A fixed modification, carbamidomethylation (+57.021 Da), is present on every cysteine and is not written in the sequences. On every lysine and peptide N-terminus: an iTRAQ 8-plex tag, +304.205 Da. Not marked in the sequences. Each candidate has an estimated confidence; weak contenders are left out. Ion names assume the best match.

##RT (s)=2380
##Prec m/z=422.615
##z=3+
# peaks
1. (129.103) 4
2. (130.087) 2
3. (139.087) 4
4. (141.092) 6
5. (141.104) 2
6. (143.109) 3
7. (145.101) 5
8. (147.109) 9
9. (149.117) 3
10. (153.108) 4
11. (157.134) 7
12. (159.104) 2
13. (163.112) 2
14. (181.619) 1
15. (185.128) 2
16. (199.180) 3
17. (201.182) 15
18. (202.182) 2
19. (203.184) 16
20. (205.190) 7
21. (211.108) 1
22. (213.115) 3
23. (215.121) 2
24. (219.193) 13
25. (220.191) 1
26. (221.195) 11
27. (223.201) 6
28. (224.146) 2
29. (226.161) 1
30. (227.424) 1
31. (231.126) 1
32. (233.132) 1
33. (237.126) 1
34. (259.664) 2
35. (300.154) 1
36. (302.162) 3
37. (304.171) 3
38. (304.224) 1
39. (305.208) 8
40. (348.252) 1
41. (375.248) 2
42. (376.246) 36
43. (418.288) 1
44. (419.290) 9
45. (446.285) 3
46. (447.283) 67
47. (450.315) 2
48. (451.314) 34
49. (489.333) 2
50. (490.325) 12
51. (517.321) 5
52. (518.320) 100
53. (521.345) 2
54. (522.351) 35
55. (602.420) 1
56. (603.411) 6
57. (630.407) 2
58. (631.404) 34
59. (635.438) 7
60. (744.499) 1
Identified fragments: internal AI-CO (157.134); internal AI (185.128); y1++ (226.161); cleaved tag (305.208); a1 (348.252); b1 (376.246); a2 (419.290); b2 (447.283); y1 (451.314); a3 (490.325); b3 (518.320); y2 (522.351); a4 (603.411); b4 (631.404); y3 (635.438)
Matches:
1. AAAILAK: 65%
2. AAALLAK: 35%
These differ only by I and L, which have the same mass.

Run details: The sample is from Capra hircus. Experimental condition: strain: Anhui white goat; material: ovary; itraq mix: prepubertal and pubertal ovaries. Enzyme used for proteolysis: trypsin. The peptides were measured on Q Exactive HF.